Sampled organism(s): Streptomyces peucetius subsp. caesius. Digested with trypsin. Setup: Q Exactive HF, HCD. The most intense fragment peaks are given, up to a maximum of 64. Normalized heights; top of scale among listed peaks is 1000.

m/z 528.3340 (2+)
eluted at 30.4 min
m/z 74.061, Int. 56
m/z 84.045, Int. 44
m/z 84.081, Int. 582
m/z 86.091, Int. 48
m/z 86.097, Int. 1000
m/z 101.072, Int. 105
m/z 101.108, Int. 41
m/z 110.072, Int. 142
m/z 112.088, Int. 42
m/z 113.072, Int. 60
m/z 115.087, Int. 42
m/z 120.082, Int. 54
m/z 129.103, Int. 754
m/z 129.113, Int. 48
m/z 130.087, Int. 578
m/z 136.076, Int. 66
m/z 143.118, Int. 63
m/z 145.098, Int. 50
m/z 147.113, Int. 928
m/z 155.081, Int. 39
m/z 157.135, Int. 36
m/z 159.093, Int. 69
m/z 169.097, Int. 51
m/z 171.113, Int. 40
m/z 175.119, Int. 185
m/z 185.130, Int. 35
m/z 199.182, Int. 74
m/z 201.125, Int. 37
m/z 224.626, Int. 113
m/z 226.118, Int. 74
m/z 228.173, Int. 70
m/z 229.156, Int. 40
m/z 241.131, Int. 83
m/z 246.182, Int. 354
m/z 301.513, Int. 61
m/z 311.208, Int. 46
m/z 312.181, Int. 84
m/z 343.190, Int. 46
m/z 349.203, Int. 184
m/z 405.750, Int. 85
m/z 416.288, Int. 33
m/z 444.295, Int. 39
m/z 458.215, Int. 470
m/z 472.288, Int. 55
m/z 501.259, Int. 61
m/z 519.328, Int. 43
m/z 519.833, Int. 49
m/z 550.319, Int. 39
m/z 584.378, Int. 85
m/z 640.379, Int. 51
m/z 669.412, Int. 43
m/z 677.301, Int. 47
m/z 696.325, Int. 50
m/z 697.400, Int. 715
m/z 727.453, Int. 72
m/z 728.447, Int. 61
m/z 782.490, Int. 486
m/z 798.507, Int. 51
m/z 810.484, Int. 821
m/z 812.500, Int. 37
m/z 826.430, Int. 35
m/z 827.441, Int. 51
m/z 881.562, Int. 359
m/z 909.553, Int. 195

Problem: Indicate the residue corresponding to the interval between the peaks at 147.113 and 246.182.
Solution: Gap 99.069: valine (V), residue mass 99.068.

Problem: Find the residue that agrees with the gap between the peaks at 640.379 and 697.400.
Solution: Gap: 57.021 | Match: glycine (G) | Residue mass: 57.021

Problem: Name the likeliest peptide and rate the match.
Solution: TRTLPAGLVK (99%)

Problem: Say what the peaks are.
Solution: {"L/I immonium": 86.097, "y1": 147.113, "b8": 810.484, "y1-18": 129.103, "b7": 697.400, "K-17 immonium": 84.081, "y1-17": 130.087, "a8": 782.490, "a9": 881.562, "y2": 246.182, "b9": 909.553, "b7^2+": 349.203, "b8^2+": 405.750, "y6": 584.378, "b6-17^2+": 312.181, "b2-17": 241.131, "int(PAG)": 226.118, "y2-18": 228.173, "int(GL-28)": 143.118, "a1": 74.061, "b4": 472.288, "b6": 640.379, "int(PA)": 169.097, "y8": 798.507, "parent-18^2+ 13C": 519.833, "R immonium": 129.113, "parent-18^2+": 519.328, "R-17 immonium": 112.088, "K immonium": 101.108, "int(GL)": 171.113, "y2-17": 229.156, "a4": 444.295, "y4": 416.288}

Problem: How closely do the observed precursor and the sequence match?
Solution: By calculation the m/z is 528.3322, which means an error of +3.4 ppm.

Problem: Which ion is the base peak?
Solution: The m/z 86.097 peak is L/I immonium, meaning the immonium ion of leucine or isoleucine.

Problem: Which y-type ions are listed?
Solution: y1, y2, y4, y6 and y8.